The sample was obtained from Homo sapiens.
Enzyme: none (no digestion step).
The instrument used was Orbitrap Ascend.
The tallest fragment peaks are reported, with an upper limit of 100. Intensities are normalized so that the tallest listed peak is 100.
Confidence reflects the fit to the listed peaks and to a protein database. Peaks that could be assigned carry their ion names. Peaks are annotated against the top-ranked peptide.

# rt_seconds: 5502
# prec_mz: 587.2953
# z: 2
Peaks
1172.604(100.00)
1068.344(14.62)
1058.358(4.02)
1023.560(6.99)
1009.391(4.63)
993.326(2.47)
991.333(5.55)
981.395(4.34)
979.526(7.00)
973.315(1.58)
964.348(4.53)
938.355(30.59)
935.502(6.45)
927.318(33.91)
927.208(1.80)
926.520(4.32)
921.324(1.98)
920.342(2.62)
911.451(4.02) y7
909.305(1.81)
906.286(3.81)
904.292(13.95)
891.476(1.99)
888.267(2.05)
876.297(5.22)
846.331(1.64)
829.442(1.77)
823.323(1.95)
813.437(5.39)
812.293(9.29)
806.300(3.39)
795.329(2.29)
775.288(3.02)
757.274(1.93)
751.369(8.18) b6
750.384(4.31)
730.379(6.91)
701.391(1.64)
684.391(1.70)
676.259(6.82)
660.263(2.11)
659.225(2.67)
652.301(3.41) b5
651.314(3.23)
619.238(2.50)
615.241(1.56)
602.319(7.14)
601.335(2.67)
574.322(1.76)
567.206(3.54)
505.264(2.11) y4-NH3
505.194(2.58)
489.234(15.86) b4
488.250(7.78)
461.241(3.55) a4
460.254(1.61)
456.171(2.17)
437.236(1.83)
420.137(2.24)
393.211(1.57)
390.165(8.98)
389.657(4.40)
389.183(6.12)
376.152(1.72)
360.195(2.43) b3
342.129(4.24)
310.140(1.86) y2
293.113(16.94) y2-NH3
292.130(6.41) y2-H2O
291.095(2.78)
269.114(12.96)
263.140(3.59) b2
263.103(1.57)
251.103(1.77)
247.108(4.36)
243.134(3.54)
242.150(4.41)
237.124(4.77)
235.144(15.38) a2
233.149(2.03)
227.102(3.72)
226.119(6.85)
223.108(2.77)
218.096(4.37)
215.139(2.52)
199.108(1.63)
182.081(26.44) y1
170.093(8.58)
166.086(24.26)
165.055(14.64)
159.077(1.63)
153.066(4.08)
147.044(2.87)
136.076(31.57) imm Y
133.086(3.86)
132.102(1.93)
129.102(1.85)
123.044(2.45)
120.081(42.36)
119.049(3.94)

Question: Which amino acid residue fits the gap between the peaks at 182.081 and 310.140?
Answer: The distance between the peaks is 128.059, which fits the residue mass of glutamine (Q), 128.059.

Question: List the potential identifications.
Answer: VYPEYVIQY - 98%
Likely interfering peptide: YPDENGFDAF (2+), giving 166.09 is y1; 237.12 is y2; 376.15 is b3; 505.19 is b4; 619.24 is b5; 676.26 is b6; 823.32 is b7; 938.36 is b8; 1009.39 is b9